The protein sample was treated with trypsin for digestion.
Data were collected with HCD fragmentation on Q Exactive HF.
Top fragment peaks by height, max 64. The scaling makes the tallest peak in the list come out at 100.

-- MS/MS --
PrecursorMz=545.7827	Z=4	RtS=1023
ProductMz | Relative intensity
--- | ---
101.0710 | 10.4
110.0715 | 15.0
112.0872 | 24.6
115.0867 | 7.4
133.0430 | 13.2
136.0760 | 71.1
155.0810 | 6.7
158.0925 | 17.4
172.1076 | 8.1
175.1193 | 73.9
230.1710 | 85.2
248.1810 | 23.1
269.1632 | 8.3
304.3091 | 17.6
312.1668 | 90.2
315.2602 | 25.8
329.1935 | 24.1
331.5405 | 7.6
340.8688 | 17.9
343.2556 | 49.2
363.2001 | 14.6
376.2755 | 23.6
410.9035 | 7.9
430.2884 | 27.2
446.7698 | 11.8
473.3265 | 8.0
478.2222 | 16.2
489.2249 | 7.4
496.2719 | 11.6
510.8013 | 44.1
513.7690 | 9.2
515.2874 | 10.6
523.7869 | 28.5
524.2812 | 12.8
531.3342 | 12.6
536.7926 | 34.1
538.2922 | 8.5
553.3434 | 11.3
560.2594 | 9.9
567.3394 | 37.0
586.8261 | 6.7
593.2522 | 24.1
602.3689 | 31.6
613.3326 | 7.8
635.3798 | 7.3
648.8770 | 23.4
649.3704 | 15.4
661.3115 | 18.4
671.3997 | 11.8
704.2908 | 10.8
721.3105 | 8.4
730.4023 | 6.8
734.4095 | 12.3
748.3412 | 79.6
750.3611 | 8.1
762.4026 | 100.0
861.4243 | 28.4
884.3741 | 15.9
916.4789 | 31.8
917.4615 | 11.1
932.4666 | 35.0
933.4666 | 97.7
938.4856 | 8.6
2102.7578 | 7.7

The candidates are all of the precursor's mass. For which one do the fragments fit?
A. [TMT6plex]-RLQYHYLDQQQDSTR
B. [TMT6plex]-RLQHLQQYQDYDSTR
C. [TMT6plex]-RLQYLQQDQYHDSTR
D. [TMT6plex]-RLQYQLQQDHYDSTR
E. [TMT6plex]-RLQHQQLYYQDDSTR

[TMT6plex]-RLQHQQLYYQDDSTR (E).

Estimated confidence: very strong
Explained peaks: 230.17 cleaved tag, 175.12 y1, 136.08 Y immonium, 510.80 b6++, 567.34 b7++, 112.09 R-NH3 immonium, 593.25 y5, 648.88 b8++, 340.87 b6+++, 158.09 y1-NH3, 478.22 y4, 884.37 y7, 110.07 H immonium, 363.20 y3, 446.77 b5++, 704.29 y6-NH3, 101.07 Q immonium, 721.31 y6, 730.40 b9++
Looks chimeric with: [TMT6plex]-LSTAC[Carbamidomethyl]PGR/2 at m/z 545.80, with 329.19 y3, 430.29 b2, 489.22 y4, 531.33 b3, 560.26 y5, 602.37 b4, 661.31 y6, 748.34 y7, 762.40 b5, 916.48 b7